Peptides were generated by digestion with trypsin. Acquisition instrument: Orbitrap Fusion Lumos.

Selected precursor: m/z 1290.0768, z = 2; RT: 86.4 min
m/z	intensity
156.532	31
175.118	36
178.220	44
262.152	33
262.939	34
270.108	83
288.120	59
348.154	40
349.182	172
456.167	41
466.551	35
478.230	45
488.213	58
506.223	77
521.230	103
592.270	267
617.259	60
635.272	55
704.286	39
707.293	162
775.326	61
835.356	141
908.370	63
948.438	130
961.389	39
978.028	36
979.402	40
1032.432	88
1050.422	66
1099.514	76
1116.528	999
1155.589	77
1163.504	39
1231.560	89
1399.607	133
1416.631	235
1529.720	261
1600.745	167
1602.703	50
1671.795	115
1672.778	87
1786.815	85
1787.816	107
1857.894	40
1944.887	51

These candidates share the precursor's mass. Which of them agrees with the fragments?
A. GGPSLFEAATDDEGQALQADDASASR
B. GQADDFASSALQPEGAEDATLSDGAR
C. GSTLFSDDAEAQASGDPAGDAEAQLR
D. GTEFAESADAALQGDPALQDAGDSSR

D (GTEFAESADAALQGDPALQDAGDSSR). Compare the matched b and y ions: 3 for A, 2 for B, 1 for C and 23 for D.

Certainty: 99%
Ion assignments:
y(1) 175.118
y(2) 262.152
b(3)-H2O 270.108
b(3) 288.120
internal-EFA 348.154
y(3) 349.182
a(5) 478.230
b(5)-H2O 488.213
b(5) 506.223
y(5) 521.230
y(6) 592.270
b(6)-H2O 617.259
b(6) 635.272
b(7)-H2O 704.286
y(7) 707.293
b(8)-H2O 775.326
y(8) 835.356
b(9) 908.370
y(9) 948.438
b(10)-H2O 961.389
b(10) 979.402
b(11)-H2O 1032.432
b(11) 1050.422
y(11)-NH3 1099.514
y(11) 1116.528
b(12) 1163.504
y(12) 1231.560
y(14)-NH3 1399.607
y(14) 1416.631
y(15) 1529.720
y(16) 1600.745
y(17) 1671.795
y(18) 1786.815
y(18) 13C 1787.816
y(20) 1944.887